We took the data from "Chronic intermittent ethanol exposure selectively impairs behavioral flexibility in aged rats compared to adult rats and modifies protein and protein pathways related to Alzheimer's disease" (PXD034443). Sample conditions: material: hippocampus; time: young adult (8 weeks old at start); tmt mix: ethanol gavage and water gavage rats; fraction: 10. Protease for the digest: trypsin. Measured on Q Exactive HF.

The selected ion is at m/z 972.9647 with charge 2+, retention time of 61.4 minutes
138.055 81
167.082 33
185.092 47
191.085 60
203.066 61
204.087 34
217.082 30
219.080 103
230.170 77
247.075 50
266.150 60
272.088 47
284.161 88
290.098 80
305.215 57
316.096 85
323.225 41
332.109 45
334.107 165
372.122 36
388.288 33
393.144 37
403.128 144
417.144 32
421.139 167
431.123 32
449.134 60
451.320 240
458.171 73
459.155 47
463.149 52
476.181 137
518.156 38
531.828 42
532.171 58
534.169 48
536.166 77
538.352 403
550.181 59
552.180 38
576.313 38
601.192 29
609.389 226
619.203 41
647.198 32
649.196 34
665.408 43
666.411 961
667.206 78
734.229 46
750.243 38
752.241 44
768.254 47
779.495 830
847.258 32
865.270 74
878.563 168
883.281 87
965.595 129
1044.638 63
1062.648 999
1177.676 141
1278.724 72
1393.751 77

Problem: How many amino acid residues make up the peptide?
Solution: Residue count: 16.

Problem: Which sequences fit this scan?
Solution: MSDSMDTDPSVLGASK[+304.2071]
Certainty: confident, 99%

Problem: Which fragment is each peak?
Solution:
- 1062.648: y8
- 666.411: y4
- 779.495: y5
- 538.352: y2
- 451.320: y1
- 609.389: y3
- 878.563: y6
- 421.139: b4
- 334.107: b3
- 403.128: b4-H2O
- 1177.676: y9
- 965.595: y7
- 219.080: b2
- 284.161: internal-PSV
- 883.281: b8
- 316.096: b3-H2O
- 290.098: internal-SDS
- 667.206: b6
- 1393.751: y11
- 865.270: b8-H2O
- 1278.724: y10
- 1044.638: y8-H2O
- 203.066: internal-SD
- 191.085: a2
- 449.134: internal-DSMD
- 266.150: internal-PSV-H2O
- 305.215: intact tag
- 463.149: internal-MDTD
- 247.075: internal-MD
- 534.169: b5-H2O
- 185.092: internal-PS
- 768.254: b7
- 272.088: internal-SDS-H2O
- 332.109: internal-DTD
- 531.828: y8^2
- 552.180: b5
- 750.243: b7-H2O
- 393.144: a4
- 649.196: b6-H2O
- 167.082: internal-PS-H2O
- 217.082: internal-DT

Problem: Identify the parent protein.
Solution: Ras-related protein Rab-3B (Rab3b, Q63941), residues 187 to 202.

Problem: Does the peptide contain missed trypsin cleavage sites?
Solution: No.

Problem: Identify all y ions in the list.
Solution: y1, y2, y3, y4, y5, y6, y7, y8, y9, y10 and y11.

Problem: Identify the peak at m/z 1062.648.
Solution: The peak at m/z 1062.648 comes from y8, that is, the last 8 residues (PSVLGASK), charge 1+.